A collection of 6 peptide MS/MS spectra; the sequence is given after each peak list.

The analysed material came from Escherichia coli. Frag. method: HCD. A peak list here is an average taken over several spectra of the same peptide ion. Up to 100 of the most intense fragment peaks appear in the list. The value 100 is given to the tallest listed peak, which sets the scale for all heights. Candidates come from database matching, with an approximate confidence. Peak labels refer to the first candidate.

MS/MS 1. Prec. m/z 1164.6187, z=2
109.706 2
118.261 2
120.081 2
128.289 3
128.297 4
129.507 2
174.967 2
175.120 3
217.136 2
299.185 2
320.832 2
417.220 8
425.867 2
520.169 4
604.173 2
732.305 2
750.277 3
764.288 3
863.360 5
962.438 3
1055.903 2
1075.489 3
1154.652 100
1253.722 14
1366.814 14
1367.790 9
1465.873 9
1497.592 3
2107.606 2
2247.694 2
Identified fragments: 175.12 is y1; 217.14 is a2; 764.29 is b7; 863.36 is b8; 962.44 is b9; 1075.49 is b10; 1154.65 is y10; 1253.72 is y11; 1366.81 is y12; 1465.87 is y13
Best candidate: MISGEMDVVLVPQGTLIEQIR, 90%
Explained intensity: 72% | Bond coverage: 6 of 20 | Species: Escherichia coli | Residues the ladder does not order: M1-D7, P12-I20

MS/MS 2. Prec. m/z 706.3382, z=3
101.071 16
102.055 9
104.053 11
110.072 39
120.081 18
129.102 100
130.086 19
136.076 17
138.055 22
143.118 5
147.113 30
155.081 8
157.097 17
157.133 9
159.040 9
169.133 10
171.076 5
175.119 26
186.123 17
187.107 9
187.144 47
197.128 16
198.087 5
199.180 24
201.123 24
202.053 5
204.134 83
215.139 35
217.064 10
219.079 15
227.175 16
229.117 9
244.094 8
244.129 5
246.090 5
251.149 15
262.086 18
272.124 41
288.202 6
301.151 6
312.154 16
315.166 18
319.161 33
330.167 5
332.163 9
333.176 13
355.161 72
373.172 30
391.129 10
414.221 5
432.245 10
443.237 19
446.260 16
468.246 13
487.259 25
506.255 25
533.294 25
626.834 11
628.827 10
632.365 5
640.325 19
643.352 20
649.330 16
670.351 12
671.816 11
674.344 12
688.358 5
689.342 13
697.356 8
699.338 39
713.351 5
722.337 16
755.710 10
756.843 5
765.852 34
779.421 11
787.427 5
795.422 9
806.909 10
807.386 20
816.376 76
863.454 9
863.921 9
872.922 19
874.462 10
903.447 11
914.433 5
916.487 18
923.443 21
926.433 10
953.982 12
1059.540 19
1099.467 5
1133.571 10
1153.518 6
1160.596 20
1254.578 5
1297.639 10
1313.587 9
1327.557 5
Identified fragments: 101.07 is Q immonium; 102.06 is E immonium; 104.05 is M immonium; 110.07 is H immonium; 175.12 is y1; 640.33 is y11-H2O^2; 649.33 is y11^2; 674.34 is y5; 697.36 is y12-NH3^2; 722.34 is b13^2; 787.43 is y6; 806.91 is y14^2; 863.45 is y15^2; 874.46 is y7; 1059.54 is y9; 1160.60 is y10; 1297.64 is y11
Best candidate: M(ox)N(deam)ELMALHTGQSLEQIER, 85%; or MN(deam)ELM(ox)ALHTGQSLEQIER, 5%
Explained intensity: 15% | Bond coverage: 9 of 17 | Species: Escherichia coli | Residues the ladder does not order: M1-E3, M5-L7, G10-Q11, E14-E17

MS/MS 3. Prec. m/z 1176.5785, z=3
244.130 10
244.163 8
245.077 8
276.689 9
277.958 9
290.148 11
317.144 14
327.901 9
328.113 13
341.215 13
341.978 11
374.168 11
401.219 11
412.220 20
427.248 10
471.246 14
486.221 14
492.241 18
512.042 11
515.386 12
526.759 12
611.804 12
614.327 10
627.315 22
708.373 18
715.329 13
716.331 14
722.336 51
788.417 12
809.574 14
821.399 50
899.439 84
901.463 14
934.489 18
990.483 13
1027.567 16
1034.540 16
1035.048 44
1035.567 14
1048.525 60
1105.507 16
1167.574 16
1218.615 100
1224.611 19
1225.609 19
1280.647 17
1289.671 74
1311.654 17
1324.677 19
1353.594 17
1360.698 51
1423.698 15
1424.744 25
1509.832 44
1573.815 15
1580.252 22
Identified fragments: 245.08 is DE internal; 290.15 is y2; 341.22 is LNI internal; 374.17 is b3; 471.25 is IN(deam)IE internal; 486.22 is LDEQ internal; 492.24 is y4; 715.33 is b6; 722.34 is y6; 821.40 is y7; 899.44 is b8; 934.49 is y8; 1048.53 is y9; 1218.62 is y11; 1289.67 is y12; 1311.65 is b12; 1360.70 is y13; 1424.74 is b13
Best candidate: MLEHGFIAPSIN(deam)IEELDEQAAGLNIVTETTDR, 90%
Explained intensity: 51% | Bond coverage: 14 of 31 | Species: Escherichia coli | Residues the ladder does not order: M1-E3, H4-F6, I7-A8, P9-N12, E14-Q19, G22-L23, T27-E28, D31-R32

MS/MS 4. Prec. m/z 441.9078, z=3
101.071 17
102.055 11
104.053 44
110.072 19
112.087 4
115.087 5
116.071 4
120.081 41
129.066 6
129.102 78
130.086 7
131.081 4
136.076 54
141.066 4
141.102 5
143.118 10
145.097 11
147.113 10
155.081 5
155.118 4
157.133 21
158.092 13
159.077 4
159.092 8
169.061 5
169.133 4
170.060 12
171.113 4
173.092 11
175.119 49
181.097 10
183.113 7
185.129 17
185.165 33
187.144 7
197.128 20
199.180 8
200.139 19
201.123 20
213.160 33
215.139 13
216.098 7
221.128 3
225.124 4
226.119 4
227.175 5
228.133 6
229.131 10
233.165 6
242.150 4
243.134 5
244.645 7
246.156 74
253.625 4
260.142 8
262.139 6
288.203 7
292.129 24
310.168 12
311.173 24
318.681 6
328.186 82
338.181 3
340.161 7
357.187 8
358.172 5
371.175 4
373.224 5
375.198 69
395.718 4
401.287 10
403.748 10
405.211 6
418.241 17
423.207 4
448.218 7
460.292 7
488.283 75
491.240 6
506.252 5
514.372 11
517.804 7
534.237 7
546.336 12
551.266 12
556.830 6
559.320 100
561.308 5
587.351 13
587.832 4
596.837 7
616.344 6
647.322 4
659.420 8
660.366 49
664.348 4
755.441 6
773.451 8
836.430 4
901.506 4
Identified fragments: 101.07 is Q immonium; 102.06 is E immonium; 104.05 is M immonium; 112.09 is R-NH3 immonium; 136.08 is Y immonium; 145.10 is TA-CO internal; 155.08 is TA-H2O internal; 157.13 is AL-CO internal; 158.09 is y1-NH3; 173.09 is TA internal; 175.12 is y1; 185.13 is AL internal; 187.14 is LT-CO internal; 197.13 is LT-H2O internal; 215.14 is LT internal; 225.12 is LE-H2O internal; 229.13 is y2-NH3; 242.15 is QL internal; 243.13 is LE internal; 244.65 is y4^2; 246.16 is y2; 260.14 is b2; 292.13 is YQ internal; 357.19 is y3-H2O; 358.17 is y3-NH3; 375.20 is y3; 405.21 is YQL internal; 423.21 is b3; 488.28 is y4; 534.24 is b4-NH3; 551.27 is b4; 559.32 is y5; 587.83 is y10-H2O^2; 596.84 is y10^2; 647.32 is b5-NH3; 660.37 is y6; 664.35 is b5; 755.44 is y7-H2O; 773.45 is y7; 836.43 is b7; 901.51 is y8
Best candidate: MKYQLTALEAR, 99%
Explained intensity: 54% | Bond coverage: 10 of 10 | Species: Escherichia coli | Residues the ladder does not order: none

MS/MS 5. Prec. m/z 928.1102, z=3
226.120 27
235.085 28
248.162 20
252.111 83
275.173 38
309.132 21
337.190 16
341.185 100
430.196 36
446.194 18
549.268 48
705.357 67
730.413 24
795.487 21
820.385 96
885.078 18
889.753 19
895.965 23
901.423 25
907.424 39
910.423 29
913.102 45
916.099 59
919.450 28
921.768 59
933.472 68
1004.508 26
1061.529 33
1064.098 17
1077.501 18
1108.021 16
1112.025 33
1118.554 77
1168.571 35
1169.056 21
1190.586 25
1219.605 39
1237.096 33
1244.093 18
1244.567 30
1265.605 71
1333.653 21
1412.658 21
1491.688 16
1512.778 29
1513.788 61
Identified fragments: 549.27 is y5; 705.36 is y7; 820.39 is y8; 933.47 is y9; 1004.51 is y10; 1061.53 is y11; 1077.50 is b10; 1118.55 is y12; 1190.59 is b11; 1219.61 is y13; 1333.65 is y14
Best candidate: MKDLSSN(deam)TQALTGTNTGGAIDGVSATDR, 90%
Explained intensity: 31% | Bond coverage: 11 of 27 | Residues the ladder does not order: M1-A10, T12-T14, G22-V23, S24-R28

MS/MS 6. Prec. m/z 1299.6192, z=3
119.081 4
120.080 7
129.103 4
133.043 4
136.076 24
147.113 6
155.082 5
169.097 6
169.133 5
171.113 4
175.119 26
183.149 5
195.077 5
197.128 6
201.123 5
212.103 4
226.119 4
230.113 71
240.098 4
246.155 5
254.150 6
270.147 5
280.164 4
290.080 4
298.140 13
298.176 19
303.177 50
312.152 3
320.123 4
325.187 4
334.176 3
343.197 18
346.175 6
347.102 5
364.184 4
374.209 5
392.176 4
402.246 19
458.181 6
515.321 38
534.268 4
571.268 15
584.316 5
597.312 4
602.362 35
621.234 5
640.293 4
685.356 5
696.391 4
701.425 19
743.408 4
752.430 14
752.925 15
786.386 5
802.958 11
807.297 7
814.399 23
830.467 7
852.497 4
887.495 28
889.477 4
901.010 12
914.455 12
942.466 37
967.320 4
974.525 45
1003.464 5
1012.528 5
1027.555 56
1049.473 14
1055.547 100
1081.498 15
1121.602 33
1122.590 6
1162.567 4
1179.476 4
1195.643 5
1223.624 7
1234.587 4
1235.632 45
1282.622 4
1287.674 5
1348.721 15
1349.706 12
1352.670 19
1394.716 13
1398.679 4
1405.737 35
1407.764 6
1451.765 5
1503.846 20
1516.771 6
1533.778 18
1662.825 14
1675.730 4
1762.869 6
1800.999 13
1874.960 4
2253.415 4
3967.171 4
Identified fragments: 120.08 is F immonium; 133.04 is C(cam) immonium; 136.08 is Y immonium; 169.10 is PA internal; 171.11 is b3^2; 175.12 is y1; 201.12 is SL internal; 246.16 is y2; 290.08 is EC(cam) internal; 298.14 is PAE internal; 303.18 is y3; 334.18 is b6-H2O^2; 347.10 is GEC(cam) internal; 402.25 is y4; 515.32 is y5; 584.32 is b5; 602.36 is y6; 621.23 is PAEC(cam)Y internal; 685.36 is b6; 701.43 is y7; 814.40 is b7; 830.47 is y8; 887.50 is y9; 914.46 is a8; 942.47 is b8; 974.53 is y10; 1027.56 is a9; 1055.55 is b9; 1121.60 is y11; 1122.59 is y11 13C; 1195.64 is a11; 1223.62 is b11; 1235.63 is y12; 1348.72 is y13; 1349.71 is y13 13C; 1352.67 is b12; 1405.74 is y14; 1516.77 is y15-H2O; 1675.73 is b14; 1762.87 is y17
Best candidate: LRANETEQLPAEC(cam)YGEC(cam)IVEQ(deam)GINFSGEVSLVGAR, 85%; or LRANETEQLPAEC(cam)YGEC(cam)IVEQGIN(deam)FSGEVSLVGAR, 10%
Explained intensity: 62% | Bond coverage: 24 of 34 | Species: Escherichia coli | Residues the ladder does not order: L1-A3, N4-E5, P10-A11, C13-Y14, G15-I18, V19-Q21